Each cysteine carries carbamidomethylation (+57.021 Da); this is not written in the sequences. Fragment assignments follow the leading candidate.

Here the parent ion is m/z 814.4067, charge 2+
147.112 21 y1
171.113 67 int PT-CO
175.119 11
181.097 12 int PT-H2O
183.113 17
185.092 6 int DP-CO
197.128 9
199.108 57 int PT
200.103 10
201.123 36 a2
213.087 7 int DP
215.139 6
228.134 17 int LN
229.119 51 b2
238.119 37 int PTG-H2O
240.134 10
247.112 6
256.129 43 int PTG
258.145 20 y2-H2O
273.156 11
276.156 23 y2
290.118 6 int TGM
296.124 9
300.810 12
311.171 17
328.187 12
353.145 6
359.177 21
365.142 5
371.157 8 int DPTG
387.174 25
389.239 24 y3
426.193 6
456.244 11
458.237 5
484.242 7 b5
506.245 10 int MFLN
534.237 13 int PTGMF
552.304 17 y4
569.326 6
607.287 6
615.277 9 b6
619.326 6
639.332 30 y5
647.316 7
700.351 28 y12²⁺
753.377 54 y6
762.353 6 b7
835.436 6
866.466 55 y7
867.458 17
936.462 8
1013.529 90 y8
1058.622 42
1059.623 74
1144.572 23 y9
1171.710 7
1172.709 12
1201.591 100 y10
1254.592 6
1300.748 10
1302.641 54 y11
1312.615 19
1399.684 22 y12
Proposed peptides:
* LDPTGMFLNSYLEK [confident]
Mods: none
Molecular formula: C74H114N16O23S
Error: +1.5 ppm
Bond coverage: 12 of 13
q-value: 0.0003
Organism: Rattus norvegicus
Another precursor seems to contribute: DLVQLPVVTSSTIVR [z=2] - y1 175.119, b3 328.187, b4 456.244, b5 569.326, y10 1058.622, y11 1171.710

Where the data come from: Organism of origin: Rattus norvegicus. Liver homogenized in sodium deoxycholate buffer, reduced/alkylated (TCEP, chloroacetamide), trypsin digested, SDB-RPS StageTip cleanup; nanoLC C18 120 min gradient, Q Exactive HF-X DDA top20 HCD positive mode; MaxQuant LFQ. Conditions of this sample: strain: Sprague-Dawley; material: liver; treatment: none (standard diet alone); dose: 0 mg/kg body weight; medium: standard diet; time: 12 weeks. Enzyme used for proteolysis: trypsin. Fragmented using HCD.